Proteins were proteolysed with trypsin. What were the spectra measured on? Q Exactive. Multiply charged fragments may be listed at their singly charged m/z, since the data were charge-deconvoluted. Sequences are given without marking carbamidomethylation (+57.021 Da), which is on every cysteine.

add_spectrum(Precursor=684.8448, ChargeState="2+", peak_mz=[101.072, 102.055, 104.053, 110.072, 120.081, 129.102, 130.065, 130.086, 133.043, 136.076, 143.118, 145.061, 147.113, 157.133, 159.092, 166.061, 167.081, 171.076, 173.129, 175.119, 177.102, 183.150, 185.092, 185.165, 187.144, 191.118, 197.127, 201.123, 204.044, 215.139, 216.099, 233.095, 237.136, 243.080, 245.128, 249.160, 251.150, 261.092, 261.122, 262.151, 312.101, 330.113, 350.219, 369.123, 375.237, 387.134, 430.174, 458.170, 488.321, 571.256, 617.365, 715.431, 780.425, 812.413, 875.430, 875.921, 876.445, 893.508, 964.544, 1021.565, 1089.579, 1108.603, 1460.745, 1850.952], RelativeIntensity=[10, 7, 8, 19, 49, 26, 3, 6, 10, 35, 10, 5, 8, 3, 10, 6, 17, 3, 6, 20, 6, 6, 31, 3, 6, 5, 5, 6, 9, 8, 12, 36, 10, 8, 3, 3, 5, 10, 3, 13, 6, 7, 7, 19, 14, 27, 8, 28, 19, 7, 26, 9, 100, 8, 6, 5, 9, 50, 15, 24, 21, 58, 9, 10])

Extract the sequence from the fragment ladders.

A neutral mass of 1367.675 Da follows from the precursor at m/z 684.8448 with charge 2+.

y series, read from the C-terminus, beginning at water plus a proton (19.018):
y1 175.119: +156.101 = R
y2 262.151: +87.032 = S
y3 375.237: +113.086 = L/I
y4 488.321: +113.084 = L/I
y5 617.365: +129.044 = E
y6 780.425: +163.060 = Y
y7 893.508: +113.083 = L/I
y8 964.544: +71.036 = A
y9 1021.565: +57.021 = G
y10 1108.603: +87.038 = S
Gap between the last y ion and the whole peptide (MH+): 260.08 = a gap consistent with E + M

Combined: (260.08 Da)SGALYELLSR. These steps give only the mass of each gap. L is written for L/I.

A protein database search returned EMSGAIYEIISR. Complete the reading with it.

260.08 = EM (calculated 260.083)
Whole peptide: calculated 1367.676 Da, measured 1367.675.

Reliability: confident
Marked peaks: a(1) (102.055) | immonium M (104.053) | immonium Y (136.076) | internal-SG (145.061) | internal-IS-CO (173.129) | y(1) (175.119) | internal-IS (201.123) | internal-SGA (216.099) | a(2) (233.095) | b(2)-H2O (243.080) | y(2)-NH3 (245.128) | b(2) (261.092) | y(2) (262.151) | b(3)-H2O (330.113) | y(3) (375.237) | b(4)-H2O (387.134) | b(5)-H2O (458.170) | y(4) (488.321) | b(6)-H2O (571.256) | y(5) (617.365) | y(6) (780.425) | y(7) (893.508) | y(8) (964.544) | y(9) (1021.565) | y(10) (1108.603)